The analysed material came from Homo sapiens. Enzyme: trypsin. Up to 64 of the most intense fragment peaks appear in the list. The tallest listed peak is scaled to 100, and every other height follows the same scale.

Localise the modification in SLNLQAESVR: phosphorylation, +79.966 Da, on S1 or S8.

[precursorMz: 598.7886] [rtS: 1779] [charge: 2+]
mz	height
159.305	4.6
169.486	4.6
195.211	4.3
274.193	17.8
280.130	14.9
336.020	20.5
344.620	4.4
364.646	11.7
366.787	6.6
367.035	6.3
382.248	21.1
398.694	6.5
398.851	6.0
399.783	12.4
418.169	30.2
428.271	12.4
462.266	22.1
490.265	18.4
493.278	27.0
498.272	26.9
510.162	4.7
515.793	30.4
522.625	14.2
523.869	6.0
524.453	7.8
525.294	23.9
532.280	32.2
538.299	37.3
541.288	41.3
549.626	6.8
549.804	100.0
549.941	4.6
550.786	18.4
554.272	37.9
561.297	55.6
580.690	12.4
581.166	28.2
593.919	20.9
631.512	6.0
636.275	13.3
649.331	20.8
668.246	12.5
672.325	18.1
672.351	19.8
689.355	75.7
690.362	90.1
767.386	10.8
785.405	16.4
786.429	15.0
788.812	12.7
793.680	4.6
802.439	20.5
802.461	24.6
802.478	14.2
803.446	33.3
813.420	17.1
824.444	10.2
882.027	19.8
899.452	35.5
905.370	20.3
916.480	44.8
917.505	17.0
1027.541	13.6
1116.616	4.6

The evidence from y5 at 561.297, y6 at 689.355 and y8 at 916.480 fits S1 and not S8. site: S1 | peptide: S[Phospho]LNLQAESVR.

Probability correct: 99%
Annotated peaks:
parent-H3PO4 2+ 549.804
y6 689.355
y5 561.297
y8 916.480
b5-H3PO4 538.299
y8-NH3 899.452
y7 802.439
b8-H2O 905.370
y4 490.265
y6-NH3 672.325
y7-NH3 785.405
b5 636.275